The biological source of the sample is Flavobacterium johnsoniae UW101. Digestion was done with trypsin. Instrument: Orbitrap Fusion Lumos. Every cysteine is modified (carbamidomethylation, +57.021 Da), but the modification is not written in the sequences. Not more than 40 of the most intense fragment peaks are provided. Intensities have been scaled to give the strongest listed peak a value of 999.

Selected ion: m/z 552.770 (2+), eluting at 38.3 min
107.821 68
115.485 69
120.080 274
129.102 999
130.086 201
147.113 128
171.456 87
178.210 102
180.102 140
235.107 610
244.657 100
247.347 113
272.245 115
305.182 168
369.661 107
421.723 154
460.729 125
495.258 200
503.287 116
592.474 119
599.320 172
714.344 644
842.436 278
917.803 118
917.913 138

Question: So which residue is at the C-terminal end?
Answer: It is lysine (K).

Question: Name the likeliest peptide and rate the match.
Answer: DFKDFFGTK [99%]

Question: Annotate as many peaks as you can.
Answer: y1 (147.113) | y3 (305.182) | y5 (599.320) | y6 (714.344) | y7 (842.436) | y7^2+ (421.723) | y8^2+ (495.258) | y1-H2O (129.102) | y1-NH3 (130.086) | a2 (235.107) | imm F (120.080)

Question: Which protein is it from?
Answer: Fatty acid desaturase (Fjoh_4604, A5FB10), residues 199 to 207.

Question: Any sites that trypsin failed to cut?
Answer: Missed sites: 1, after K3.

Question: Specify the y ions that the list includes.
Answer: y1, y3, y5, y6, y7 and y8.